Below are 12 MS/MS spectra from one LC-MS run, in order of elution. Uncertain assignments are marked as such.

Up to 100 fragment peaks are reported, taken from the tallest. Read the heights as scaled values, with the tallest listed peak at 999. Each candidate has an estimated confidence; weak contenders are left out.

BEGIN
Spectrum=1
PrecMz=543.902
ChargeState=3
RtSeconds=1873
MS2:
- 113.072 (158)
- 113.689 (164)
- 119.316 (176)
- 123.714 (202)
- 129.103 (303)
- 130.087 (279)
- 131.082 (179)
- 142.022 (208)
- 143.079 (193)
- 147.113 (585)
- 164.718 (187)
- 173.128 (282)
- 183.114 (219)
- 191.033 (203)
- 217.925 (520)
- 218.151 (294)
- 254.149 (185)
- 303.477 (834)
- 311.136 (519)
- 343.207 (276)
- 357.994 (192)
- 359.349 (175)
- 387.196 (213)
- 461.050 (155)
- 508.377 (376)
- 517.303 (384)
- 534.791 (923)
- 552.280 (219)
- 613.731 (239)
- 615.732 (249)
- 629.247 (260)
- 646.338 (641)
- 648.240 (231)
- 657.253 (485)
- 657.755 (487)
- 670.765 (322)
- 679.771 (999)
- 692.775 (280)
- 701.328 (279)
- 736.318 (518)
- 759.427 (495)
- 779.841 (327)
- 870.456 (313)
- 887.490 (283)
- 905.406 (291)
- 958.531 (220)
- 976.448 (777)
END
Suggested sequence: ASITENGGAEEESVAK with a calcium ion in place of two protons (+37.947 Da); the site is not settled - low
Marked peaks:
y(13)++: 679.77
y(10): 976.45
y(1): 147.11
y(14)++: 736.32
y(15)++: 779.84
y(13)-H2O++: 670.77
y(1)-H2O: 129.10
y(2): 218.15
y(1)-NH3: 130.09
y(12)++: 629.25
b(3)-H2O: 254.15
a(2): 131.08

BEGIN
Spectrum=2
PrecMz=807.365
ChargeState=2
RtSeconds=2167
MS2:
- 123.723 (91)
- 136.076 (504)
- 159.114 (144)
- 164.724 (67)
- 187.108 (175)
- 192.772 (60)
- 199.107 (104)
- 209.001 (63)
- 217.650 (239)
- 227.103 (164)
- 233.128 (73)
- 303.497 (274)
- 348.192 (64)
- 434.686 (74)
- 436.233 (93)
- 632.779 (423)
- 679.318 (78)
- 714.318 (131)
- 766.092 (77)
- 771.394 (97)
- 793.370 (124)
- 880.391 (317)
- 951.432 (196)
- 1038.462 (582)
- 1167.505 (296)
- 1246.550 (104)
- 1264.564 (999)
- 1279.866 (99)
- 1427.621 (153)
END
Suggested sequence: SVYPESASNNEW[Trp->Kynurenin]AR - fairly high
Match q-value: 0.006
Marked peaks:
y(11): 1264.56
y(9): 1038.46
immonium Y: 136.08
y(11)++: 632.78
y(7): 880.39
y(10): 1167.51
y(8): 951.43
b(2): 187.11
int. PE: 227.10
y(12): 1427.62
a(2): 159.11
y(12)++: 714.32
y(6): 793.37
int. PE-CO: 199.11
y(11)-H2O: 1246.55
y(3): 436.23
y(5): 679.32

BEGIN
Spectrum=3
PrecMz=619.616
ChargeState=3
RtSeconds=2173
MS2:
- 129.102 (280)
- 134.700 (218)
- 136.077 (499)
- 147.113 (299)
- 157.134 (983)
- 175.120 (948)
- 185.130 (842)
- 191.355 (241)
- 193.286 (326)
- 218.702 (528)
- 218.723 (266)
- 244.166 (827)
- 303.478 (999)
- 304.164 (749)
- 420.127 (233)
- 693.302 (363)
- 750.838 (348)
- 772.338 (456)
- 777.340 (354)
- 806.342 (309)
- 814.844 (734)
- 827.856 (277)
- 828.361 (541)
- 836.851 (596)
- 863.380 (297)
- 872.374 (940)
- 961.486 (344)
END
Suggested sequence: LAENASSAAATGQTLEER plus a calcium ion in place of two protons (+37.947 Da), site not determined - very low
Marked peaks:
a(2): 157.13
y(1): 175.12
y(17)++: 872.37
b(2): 185.13
y(2): 304.16
y(16)++: 836.85
y(16)-NH3++: 828.36
y(15)++: 772.34
y(17)-H2O++: 863.38
y(16)-H2O++: 827.86

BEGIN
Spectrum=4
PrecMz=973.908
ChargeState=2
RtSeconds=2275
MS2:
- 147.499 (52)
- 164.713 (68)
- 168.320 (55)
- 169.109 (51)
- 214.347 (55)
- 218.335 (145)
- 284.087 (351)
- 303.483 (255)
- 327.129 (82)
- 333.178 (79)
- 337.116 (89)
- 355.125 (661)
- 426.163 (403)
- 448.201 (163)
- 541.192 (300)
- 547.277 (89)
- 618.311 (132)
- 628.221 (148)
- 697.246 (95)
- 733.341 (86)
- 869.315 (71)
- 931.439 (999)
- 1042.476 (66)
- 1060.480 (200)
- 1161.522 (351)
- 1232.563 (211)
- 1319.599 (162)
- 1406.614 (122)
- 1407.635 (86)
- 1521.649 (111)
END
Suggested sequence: EN[Ammonia-loss]GAADSSATEPTDAVDGEK - medium
Marked peaks:
y(9): 931.44
b(4): 355.13
b(5): 426.16
b(3): 284.09
y(11): 1161.52
b(6): 541.19
y(12): 1232.56
y(10): 1060.48
y(4): 448.20
y(13): 1319.60
b(7): 628.22
y(6): 618.31
y(14): 1406.61
y(15): 1521.65
b(8)-H2O: 697.25
b(4)-H2O: 337.12
y(5): 547.28
y(7): 733.34
a(4): 327.13
y(3): 333.18
y(10)-H2O: 1042.48

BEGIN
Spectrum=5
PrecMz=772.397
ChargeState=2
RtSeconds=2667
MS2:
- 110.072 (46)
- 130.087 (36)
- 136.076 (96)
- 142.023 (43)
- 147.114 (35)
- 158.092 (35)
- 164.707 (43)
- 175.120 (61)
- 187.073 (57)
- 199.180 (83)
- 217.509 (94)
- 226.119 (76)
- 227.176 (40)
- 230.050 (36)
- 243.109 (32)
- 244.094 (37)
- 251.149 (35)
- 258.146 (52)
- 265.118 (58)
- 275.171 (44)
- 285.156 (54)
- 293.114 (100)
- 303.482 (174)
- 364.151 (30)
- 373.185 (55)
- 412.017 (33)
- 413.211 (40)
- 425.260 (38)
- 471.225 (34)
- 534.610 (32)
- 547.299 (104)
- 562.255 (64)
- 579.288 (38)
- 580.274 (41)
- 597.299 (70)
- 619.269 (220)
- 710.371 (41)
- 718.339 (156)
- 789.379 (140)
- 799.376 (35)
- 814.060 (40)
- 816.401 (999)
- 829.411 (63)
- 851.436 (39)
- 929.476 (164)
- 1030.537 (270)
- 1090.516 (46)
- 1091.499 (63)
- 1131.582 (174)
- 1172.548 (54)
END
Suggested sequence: LGNQTTIPGDVAW[Oxidation]R - medium
Marked peaks:
y(7): 816.40
y(9): 1030.54
y(10): 1131.58
y(8): 929.48
y(4): 547.30
b(6)-H2O: 597.30
y(1): 175.12
int. VAW[Oxidation]: 373.19
b(3): 285.16
b(4): 413.21
y(7)-NH3: 799.38
y(1)-NH3: 158.09
int. NQ: 243.11

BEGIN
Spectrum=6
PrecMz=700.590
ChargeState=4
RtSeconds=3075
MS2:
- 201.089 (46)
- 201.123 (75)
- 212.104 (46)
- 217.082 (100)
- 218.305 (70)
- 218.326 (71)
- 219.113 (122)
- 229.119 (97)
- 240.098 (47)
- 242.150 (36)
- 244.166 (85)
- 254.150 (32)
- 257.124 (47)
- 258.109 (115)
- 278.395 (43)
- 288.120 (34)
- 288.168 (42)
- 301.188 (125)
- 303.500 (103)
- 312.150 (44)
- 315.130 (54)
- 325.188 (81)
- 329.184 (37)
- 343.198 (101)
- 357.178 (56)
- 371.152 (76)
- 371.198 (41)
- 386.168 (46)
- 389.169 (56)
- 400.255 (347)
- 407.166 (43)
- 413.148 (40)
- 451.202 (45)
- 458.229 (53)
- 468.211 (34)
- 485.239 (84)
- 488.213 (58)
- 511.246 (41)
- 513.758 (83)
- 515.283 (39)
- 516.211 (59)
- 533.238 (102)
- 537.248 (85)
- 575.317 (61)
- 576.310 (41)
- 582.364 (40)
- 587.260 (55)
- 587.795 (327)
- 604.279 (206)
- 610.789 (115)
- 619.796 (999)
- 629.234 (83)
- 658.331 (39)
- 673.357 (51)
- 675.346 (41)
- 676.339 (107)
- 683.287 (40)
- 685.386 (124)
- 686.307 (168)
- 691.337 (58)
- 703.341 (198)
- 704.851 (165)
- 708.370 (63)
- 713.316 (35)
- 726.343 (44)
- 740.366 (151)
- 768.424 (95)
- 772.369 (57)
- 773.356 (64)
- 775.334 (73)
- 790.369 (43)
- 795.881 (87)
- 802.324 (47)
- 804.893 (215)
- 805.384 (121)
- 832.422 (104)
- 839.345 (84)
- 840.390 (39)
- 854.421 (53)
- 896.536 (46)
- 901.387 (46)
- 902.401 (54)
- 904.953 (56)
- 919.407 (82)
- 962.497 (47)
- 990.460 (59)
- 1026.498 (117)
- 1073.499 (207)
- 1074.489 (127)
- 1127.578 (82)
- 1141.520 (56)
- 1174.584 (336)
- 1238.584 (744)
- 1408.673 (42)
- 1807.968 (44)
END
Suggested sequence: FAENAAVSEATVEAGIPDGHM[Oxidation]GLDVGPK with an M+1 precursor - high
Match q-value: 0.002; Protein match: Phosphoglycerate kinase (Pgk, Q01604); Species: Drosophila melanogaster
Marked peaks:
y(12)++: 619.80
y(12): 1238.58
y(4): 400.26
y(12)-CH4SO: 1174.58
y(12)-CH4SO++: 587.80
y(16)++: 804.89
b(11)-H2O: 1073.50
b(6): 604.28
b(7): 703.34
b(7)-NH3: 686.31
y(14)++: 704.85
y(15)++: 740.37
b(11)-NH3: 1074.49
y(3): 301.19
y(7): 685.39
b(2): 219.11
y(10): 1026.50
int. EAG: 258.11
y(12)-H2O++: 610.79
y(13)++: 676.34
y(8): 832.42
b(5): 533.24
y(7)++: 343.20
int. SE: 217.08
int. VE: 229.12
y(8)-CH4SO: 768.42
y(16)-H2O++: 795.88
y(2): 244.17
y(9)++: 485.24
y(10)++: 513.76
b(9): 919.41
int. TV: 201.12
b(8)-NH3: 773.36
y(15)-CH4SO++: 708.37
b(10): 990.46
b(5)-NH3: 516.21
b(8)-H2O: 772.37
int. VEAG: 357.18
y(18)++: 904.95
y(11): 1141.52
int. SEAT: 389.17
int. AEN: 315.13
b(9)-NH3: 902.40
y(17)++: 854.42
int. NAA: 257.12
int. EAG-H2O: 240.10
int. AE: 201.09
b(9)-H2O: 901.39
int. AENA: 386.17
b(8): 790.37
int. PDGH: 407.17
y(14): 1408.67
a(7): 675.35
y(5): 515.28
int. AAVS: 329.18
int. AAV: 242.15
int. SEA: 288.12
int. VGP: 254.15

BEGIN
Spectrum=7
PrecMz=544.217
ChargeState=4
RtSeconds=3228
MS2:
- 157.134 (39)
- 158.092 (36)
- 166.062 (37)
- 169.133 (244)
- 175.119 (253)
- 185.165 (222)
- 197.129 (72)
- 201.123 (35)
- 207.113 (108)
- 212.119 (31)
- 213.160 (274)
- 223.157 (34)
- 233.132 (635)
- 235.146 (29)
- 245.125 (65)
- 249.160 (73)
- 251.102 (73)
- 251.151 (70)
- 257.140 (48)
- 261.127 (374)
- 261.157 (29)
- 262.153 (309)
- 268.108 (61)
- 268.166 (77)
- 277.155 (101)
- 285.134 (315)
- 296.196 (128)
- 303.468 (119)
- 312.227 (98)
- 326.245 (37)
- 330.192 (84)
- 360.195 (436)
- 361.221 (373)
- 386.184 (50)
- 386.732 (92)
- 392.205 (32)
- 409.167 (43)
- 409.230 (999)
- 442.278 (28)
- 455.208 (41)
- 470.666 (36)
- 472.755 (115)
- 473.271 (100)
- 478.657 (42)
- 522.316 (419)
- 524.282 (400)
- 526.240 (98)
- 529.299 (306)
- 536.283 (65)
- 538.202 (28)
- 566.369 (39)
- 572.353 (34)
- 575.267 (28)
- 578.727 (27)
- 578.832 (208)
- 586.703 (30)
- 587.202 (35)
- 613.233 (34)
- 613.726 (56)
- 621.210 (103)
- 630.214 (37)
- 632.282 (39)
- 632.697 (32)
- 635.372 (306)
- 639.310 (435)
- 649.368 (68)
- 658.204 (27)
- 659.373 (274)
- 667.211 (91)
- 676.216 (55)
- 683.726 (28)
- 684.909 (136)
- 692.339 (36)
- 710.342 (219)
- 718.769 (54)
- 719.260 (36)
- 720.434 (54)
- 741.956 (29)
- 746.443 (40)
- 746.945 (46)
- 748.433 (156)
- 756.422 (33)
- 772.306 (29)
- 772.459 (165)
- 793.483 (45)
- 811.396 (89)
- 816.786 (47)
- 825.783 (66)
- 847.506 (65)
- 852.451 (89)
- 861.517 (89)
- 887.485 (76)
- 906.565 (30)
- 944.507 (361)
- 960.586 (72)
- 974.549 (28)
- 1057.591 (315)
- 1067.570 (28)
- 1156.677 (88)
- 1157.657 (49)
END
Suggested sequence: FHTSASGDDFC[Carboxymethyl]SLADYVSR, carrying a calcium ion in place of two protons (+37.947 Da) at an undetermined site - low
Marked peaks:
y(5): 639.31
y(4): 524.28
y(3): 361.22
b(2): 285.13
y(2): 262.15
y(1): 175.12
y(6): 710.34
b(5)-H2O: 526.24
b(12)-H2O++: 667.21
b(15)++: 825.78
y(2)-NH3: 245.13
b(12)++: 676.22
b(3): 386.18
a(2): 257.14
b(15)-H2O++: 816.79
b(9)++: 478.66
b(4)-H2O: 455.21
y(1)-NH3: 158.09
y(6)-H2O: 692.34
b(11)++: 632.70

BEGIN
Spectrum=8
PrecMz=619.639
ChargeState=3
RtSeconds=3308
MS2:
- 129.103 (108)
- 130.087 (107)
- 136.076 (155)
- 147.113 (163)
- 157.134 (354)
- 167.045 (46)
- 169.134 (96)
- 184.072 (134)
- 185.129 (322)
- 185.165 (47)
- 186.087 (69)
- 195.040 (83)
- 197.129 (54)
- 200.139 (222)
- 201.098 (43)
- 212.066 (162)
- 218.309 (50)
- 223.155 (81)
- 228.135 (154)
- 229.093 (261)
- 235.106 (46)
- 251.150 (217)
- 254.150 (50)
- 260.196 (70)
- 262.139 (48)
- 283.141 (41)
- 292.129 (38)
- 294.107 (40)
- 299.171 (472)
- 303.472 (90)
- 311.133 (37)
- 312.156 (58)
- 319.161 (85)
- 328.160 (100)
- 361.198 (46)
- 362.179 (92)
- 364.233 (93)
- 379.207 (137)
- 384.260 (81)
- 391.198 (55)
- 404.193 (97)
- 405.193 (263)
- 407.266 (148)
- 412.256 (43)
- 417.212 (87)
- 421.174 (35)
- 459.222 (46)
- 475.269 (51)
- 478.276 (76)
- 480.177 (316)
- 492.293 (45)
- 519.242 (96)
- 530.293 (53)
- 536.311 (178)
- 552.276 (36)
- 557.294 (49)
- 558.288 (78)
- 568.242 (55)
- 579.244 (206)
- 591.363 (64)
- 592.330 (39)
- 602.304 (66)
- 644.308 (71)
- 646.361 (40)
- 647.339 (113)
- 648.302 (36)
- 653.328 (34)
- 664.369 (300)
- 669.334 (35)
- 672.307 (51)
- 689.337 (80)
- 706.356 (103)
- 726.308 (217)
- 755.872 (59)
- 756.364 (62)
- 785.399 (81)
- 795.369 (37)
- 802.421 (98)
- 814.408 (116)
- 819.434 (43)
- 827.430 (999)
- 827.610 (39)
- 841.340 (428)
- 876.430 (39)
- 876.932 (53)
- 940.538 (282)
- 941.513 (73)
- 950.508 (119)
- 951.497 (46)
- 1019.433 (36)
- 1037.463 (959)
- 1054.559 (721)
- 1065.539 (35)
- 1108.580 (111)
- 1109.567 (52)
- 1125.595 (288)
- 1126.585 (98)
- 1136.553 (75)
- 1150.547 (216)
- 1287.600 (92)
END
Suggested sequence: NNVQLHLPVDFVC[+58.0055]GDK with an M+1 precursor - fairly high
Protein match: Phosphoglycerate kinase (Pgk, Q01604); Species: Drosophila melanogaster
Marked peaks:
y(9): 1037.46
y(7): 841.34
y(4): 480.18
b(2): 229.09
y(6): 726.31
y(10): 1150.55
y(5): 579.24
y(1): 147.11
b(2)-NH3: 212.07
int. QLH: 379.21
y(14)++: 814.41
y(1)-H2O: 129.10
y(1)-NH3: 130.09
b(6): 706.36
b(3): 328.16
b(7)-NH3: 802.42
y(9)++: 519.24
int. LHL: 364.23
y(11): 1287.60
y(3): 319.16
b(6)-NH3: 689.34
int. PVDFV: 558.29
int. VQLH: 478.28
y(11)++: 644.31
y(13)-NH3++: 756.36
y(13)-H2O++: 755.87
int. PVD: 312.16
b(10)-NH3++: 557.29
y(2): 262.14
int. PVDF: 459.22
int. QLHL: 492.29
a(2): 201.10
b(7): 819.43
b(3)-NH3: 311.13
y(9)-H2O: 1019.43
b(5)-NH3: 552.28
y(7)++: 421.17

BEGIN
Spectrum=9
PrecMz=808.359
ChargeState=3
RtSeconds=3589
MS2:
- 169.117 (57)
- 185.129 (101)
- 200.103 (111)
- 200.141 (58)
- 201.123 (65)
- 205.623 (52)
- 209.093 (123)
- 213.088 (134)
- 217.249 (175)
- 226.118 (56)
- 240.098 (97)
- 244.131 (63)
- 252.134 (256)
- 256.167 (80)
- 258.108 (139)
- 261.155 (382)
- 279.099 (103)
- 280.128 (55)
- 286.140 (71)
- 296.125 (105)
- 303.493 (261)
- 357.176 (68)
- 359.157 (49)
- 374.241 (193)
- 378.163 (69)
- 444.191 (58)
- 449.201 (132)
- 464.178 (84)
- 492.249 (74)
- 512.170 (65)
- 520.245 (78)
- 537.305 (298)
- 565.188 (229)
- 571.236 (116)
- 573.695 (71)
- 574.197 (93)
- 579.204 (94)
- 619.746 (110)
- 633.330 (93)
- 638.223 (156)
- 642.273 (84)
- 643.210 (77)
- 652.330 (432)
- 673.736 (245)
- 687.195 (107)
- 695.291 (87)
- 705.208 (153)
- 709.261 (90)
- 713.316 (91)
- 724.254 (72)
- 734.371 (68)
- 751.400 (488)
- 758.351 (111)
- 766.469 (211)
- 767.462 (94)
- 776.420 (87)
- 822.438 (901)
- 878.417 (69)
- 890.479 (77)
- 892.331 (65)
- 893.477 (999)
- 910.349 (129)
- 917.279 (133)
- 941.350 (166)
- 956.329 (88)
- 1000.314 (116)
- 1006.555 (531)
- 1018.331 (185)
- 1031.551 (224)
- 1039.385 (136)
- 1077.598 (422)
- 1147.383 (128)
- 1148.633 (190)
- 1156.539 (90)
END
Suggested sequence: EP[+15.9949]AC[+58.0055]DDPDTEQAALAAVDYINK - very low
Marked peaks:
y(8): 893.48
y(7): 822.44
y(9): 1006.56
y(6): 751.40
y(5): 652.33
y(10): 1077.60
y(2): 261.16
y(4): 537.31
y(3): 374.24
y(11): 1148.63
b(9): 1018.33
b(6): 705.21
int. EQ: 258.11
int. DP: 213.09
b(8): 917.28
int. AVDY: 449.20
b(10): 1147.38
int. PDTEQ: 571.24
b(9)-H2O: 1000.31
int. QA: 200.10
b(6)-H2O: 687.20
b(3)-H2O: 296.13
int. DY: 279.10
int. AL: 185.13
int. EQ-H2O: 240.10
int. PDTEQA: 642.27
int. AAL: 256.17
a(3): 286.14
y(6)-NH3: 734.37
int. AAVD: 357.18
y(2)-NH3: 244.13
int. TEQ: 359.16

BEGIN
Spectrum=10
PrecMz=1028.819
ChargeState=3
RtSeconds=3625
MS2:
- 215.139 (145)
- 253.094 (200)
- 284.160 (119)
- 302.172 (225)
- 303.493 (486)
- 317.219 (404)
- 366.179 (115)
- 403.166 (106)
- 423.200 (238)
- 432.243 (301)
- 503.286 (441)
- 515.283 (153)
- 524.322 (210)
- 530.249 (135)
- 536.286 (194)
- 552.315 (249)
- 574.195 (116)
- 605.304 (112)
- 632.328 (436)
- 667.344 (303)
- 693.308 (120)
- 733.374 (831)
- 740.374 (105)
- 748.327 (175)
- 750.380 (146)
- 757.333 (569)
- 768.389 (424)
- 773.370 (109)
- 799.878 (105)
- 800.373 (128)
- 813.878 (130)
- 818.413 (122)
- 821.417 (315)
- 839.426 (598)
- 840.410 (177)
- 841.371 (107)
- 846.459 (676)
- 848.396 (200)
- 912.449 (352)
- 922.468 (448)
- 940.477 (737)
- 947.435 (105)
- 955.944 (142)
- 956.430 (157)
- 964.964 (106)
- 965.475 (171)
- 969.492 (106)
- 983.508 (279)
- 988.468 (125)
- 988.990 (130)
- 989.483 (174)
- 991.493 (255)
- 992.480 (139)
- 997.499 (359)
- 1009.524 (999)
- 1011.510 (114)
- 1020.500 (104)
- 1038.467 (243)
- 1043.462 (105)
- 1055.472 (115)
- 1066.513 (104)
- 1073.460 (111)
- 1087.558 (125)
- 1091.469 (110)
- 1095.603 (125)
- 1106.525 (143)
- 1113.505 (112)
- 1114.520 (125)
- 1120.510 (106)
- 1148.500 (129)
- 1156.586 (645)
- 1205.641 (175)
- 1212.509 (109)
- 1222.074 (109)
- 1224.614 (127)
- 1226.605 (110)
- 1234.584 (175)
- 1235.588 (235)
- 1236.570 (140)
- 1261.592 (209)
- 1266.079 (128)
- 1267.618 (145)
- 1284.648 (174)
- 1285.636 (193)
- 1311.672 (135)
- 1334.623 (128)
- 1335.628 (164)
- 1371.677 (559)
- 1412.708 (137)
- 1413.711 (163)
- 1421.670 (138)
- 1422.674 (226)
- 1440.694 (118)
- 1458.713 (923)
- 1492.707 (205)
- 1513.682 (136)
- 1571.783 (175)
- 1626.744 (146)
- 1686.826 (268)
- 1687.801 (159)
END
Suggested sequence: SITLHDTATC[+47.9847]GLHDLSSQFYLTEADIGK - low
Marked peaks:
y(9): 1009.52
y(13): 1458.71
y(7): 733.37
b(9): 940.48
y(8): 846.46
y(10): 1156.59
b(8): 839.43
b(14)++: 757.33
y(12): 1371.68
b(9)-H2O: 922.47
y(5): 503.29
y(6): 632.33
b(7): 768.39
y(3): 317.22
y(18)++: 997.50
y(16)++: 912.45
b(8)-H2O: 821.42
b(6): 667.34
y(4): 432.24
y(15): 1686.83
b(5): 552.32
b(19)++: 1038.47
int. GLHD: 423.20
b(3): 302.17
a(5): 524.32
b(12): 1261.59
int. HD: 253.09
b(16)-H2O++: 848.40
y(14): 1571.78
b(14)-H2O++: 748.33
y(11): 1284.65
b(18)-NH3++: 956.43
b(7)-H2O: 750.38
b(15): 1626.74
int. IT: 215.14
y(11)-NH3: 1267.62
b(18)-H2O++: 955.94
y(18)-NH3++: 988.99
b(15)++: 813.88
b(11): 1148.50
y(20)-H2O++: 1114.52
b(3)-H2O: 284.16
y(13)-H2O: 1440.69
int. LHD: 366.18
b(10)-H2O: 1073.46
b(10): 1091.47

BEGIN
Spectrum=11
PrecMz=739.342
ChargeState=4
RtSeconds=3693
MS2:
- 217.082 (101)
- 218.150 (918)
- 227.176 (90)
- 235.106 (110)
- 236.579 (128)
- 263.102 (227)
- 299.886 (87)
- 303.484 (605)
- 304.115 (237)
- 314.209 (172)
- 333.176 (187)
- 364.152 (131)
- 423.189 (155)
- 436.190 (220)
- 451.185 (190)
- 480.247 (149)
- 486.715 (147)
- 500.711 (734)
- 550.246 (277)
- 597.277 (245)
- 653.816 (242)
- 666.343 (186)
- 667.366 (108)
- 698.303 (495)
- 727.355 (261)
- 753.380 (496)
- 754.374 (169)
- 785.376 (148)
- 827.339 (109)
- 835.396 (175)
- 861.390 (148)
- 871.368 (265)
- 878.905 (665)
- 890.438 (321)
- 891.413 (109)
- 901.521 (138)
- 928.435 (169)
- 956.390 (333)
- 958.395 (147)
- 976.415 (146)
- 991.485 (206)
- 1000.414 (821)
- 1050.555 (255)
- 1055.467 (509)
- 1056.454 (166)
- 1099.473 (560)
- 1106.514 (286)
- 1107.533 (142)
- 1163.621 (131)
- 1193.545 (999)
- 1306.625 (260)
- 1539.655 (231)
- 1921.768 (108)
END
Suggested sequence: GILGYTDEEVVSTDFLSDTHSSVFDAK and a sodium ion in place of a proton (+21.982 Da), position not fixed by the fragments - fairly high
Protein match: Glyceraldehyde-3-phosphate dehydrogenase 2 (Gapdh2, P07487); Species: Drosophila melanogaster
Marked peaks:
y(11): 1193.55
y(2): 218.15
b(9): 1000.41
y(16)++: 878.91
b(10): 1099.47
y(7): 753.38
y(8): 890.44
y(10): 1106.51
b(8): 871.37
y(13)++: 727.36
y(12): 1306.63
y(11)++: 597.28
y(12)++: 653.82
int. STD: 304.12
int. DF: 263.10
y(9): 991.49
int. STDF: 451.19
y(3): 333.18
y(6): 666.34
y(15)++: 835.40
y(17)++: 928.44
y(4): 480.25
int. TDF: 364.15
int. DF-CO: 235.11
int. TD: 217.08
int. IL: 227.18

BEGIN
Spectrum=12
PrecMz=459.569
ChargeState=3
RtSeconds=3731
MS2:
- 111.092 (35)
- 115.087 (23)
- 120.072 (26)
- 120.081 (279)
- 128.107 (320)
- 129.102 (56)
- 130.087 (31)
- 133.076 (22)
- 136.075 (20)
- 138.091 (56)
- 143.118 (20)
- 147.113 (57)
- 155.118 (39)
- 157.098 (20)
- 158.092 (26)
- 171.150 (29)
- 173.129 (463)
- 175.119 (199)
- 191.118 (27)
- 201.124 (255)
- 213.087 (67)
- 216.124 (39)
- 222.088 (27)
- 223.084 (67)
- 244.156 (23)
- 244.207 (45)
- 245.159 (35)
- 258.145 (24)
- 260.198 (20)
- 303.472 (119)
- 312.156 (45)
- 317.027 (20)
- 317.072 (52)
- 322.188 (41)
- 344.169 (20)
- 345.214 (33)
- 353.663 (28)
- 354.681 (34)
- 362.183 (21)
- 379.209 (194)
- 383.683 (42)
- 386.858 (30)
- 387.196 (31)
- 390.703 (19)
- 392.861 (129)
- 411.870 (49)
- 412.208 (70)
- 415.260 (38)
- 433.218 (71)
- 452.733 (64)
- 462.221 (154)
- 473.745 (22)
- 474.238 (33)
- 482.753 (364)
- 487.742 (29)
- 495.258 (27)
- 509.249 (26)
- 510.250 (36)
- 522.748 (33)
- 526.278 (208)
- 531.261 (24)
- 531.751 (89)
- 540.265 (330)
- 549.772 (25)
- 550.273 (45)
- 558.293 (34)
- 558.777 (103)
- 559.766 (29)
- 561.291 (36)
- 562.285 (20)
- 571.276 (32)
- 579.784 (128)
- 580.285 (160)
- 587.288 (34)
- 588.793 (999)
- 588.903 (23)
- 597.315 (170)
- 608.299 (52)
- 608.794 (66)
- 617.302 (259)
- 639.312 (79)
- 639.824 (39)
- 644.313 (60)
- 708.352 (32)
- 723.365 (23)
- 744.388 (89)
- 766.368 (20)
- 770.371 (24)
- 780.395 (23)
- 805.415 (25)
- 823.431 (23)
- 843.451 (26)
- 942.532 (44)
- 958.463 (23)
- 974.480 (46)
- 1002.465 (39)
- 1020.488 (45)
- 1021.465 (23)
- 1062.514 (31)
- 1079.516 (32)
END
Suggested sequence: VTPDVVFAFGFR + a sodium ion in place of a proton (+21.982 Da) (site open) - fairly high
Protein match: 40S ribosomal protein S24 (RpS24, Q9W229); Species: Drosophila melanogaster
Marked peaks:
y(10)++: 588.79
a(2): 173.13
y(9)++: 540.27
immonium F: 120.08
b(2): 201.12
y(4): 526.28
y(1): 175.12
y(3): 379.21
y(5): 597.32
y(5)-NH3: 580.29
y(10)-H2O++: 579.78
y(9)-NH3++: 531.75
y(6): 744.39
y(11)++: 639.31
y(8): 942.53
y(2): 322.19
y(9): 1079.52
y(9)-NH3: 1062.51
y(1)-NH3: 158.09
y(7): 843.45
y(4)-NH3: 509.25
y(9)-H2O++: 531.26
b(7): 780.40
y(3)-NH3: 362.18

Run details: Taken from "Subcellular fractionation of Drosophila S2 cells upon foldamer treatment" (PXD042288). In terms of species, the sample is from Drosophila melanogaster. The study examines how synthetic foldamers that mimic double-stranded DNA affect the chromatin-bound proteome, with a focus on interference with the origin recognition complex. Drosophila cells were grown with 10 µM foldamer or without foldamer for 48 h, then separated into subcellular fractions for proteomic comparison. The sample: material: cultured cells; medium: Schneider's Drosophila medium; time: 48 h. The proteins underwent trypsin digestion. Instrument: Q Exactive HF; fragmentation: HCD.